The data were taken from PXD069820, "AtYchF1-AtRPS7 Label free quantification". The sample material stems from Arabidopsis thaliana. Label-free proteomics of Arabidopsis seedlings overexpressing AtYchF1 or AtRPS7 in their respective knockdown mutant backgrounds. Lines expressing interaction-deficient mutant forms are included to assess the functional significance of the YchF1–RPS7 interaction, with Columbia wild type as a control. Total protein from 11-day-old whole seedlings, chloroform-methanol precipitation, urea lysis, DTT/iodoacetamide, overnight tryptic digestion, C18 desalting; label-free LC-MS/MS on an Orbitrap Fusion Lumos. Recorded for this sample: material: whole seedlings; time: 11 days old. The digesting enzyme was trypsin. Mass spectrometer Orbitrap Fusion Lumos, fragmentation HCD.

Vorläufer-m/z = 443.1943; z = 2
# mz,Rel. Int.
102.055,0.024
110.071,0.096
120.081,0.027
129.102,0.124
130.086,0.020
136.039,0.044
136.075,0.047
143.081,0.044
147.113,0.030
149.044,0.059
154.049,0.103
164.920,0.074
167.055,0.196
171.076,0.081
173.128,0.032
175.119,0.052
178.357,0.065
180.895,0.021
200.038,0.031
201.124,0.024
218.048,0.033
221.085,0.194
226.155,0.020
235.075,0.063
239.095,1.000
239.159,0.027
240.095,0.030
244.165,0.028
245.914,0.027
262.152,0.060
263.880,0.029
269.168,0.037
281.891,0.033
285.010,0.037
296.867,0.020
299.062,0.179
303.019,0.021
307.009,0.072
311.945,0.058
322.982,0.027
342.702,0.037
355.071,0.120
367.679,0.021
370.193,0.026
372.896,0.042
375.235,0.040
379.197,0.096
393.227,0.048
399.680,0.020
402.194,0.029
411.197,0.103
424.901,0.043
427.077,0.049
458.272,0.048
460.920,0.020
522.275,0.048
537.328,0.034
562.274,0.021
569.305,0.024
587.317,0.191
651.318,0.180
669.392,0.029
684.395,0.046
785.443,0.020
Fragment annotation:
| m/z | ion |
|---|---|
| 175.119 | y1 |
| 262.152 | y2 |
| 375.235 | y3 |
| 522.275 | y4 |
| 651.318 | y5 |
| 399.680 | y6^2 |
| 235.075 | b2 |
| 458.272 | y4-64 |
| 587.317 | y5-64 |
| 367.679 | y6-64^2 |
| 171.076 | b2-64 |
| 411.197 | precursor-64^2 |
| 102.055 | Imm-E |
Leading candidate: SM[Oxidation]EM[Oxidation]ISR (0.90)
Chemical formula: C33H60N10O14S2; Calculated monoisotopic mass: 884.3732 Da; Precursor mass error: +1.0 ppm; Bond coverage: 6 of 6; Stretches of unproven order: none